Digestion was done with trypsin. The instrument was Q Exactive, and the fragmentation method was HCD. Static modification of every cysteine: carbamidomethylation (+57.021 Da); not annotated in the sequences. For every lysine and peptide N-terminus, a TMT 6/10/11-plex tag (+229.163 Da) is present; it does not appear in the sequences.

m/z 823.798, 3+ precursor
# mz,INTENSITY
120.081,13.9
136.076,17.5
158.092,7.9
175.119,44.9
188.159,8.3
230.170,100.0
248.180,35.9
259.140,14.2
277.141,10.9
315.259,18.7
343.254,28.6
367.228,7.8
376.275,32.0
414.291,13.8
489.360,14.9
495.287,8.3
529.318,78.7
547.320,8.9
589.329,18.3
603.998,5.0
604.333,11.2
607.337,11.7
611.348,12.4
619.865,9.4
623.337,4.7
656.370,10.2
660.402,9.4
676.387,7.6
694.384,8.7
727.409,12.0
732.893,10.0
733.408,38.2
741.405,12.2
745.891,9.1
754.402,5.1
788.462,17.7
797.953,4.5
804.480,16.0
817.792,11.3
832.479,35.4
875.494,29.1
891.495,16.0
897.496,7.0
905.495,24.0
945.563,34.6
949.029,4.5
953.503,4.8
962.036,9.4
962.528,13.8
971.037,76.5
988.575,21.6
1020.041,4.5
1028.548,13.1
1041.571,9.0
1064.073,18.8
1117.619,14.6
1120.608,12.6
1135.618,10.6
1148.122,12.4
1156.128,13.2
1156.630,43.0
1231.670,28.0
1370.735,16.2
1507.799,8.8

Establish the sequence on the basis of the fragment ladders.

Neutral precursor mass: 2468.372 Da, from m/z 823.798 at charge 3+.

y ions in order from the C-terminus, measured from water plus a proton (19.018):
y1 175.119: +156.101 = R
y ion 547.320: +372.201 = residues not identified by this step
y ion 660.402: +113.082 = L/I
y ion 788.462: +128.060 = possibly Q, or A + G
y ion 875.494: +87.032 = S
y ion 988.575: +113.081 = L/I
y ion 1117.619: +129.044 = E
y ion 1231.670: +114.051 = N
From the last y ion to the intact peptide (MH+): 1237.71 = residues not identified by this step

b fragments, read from the N-terminus, starting with one proton (1.007):
b1 343.254: +342.247 = L/I with the terminal +229.16
b2 414.291: +71.037 = A
b3 529.318: +115.027 = D
b4 676.387: +147.069 = F
b5 733.408: +57.021 = G
b6 832.479: +99.071 = V
b7 945.563: +113.084 = L/I

b 945.563 plus y 1231.670 differs from the neutral mass plus two protons by 293.15 = possibly H + R

Combined: LADFGVL(293.15 Da)NELS(128.060 Da)L(372.201 Da)R. These steps give only the mass of each gap. L is written for L/I.

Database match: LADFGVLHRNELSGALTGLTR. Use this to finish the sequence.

The gap of 293.15 is HR, calculated 293.160.
The gap of 128.060 is GA, calculated 128.059.
The gap of 372.201 is TGLT, calculated 372.201.
The peptide's calculated mass is 2468.370 Da.

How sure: almost certain, 99%
Fragment assignments: 120.081 (imm(F)) | 158.092 (y1-NH3) | 175.119 (y1) | 230.170 (cleaved tag) | 259.140 (y2-NH3) | 315.259 (a1) | 343.254 (b1) | 414.291 (b2) | 529.318 (b3) | 547.320 (y5) | 607.337 (y12-H2O++) | 611.348 (b9-NH3++) | 619.865 (b9++) | 660.402 (y6) | 676.387 (b4) | 694.384 (y13++) | 732.893 (b11-NH3++) | 733.408 (b5) | 741.405 (b11++) | 754.402 (y14-NH3++) | 788.462 (y8) | 797.953 (b12++) | 804.480 (a6) | 817.792 (precursor-H2O+++) | 832.479 (b6) | 875.494 (y9) | 897.496 (y17++) | 905.495 (b15++) | 945.563 (b7) | 962.036 (b16++) | 962.528 (y18-NH3++) | 971.037 (y18++) | 988.575 (y10) | 1020.041 (y19-NH3++) | 1028.548 (y19++) | 1064.073 (y20++) | 1117.619 (y11) | 1148.122 (b20++) | 1231.670 (y12) | 1370.735 (y13-NH3) | 1507.799 (y14-NH3)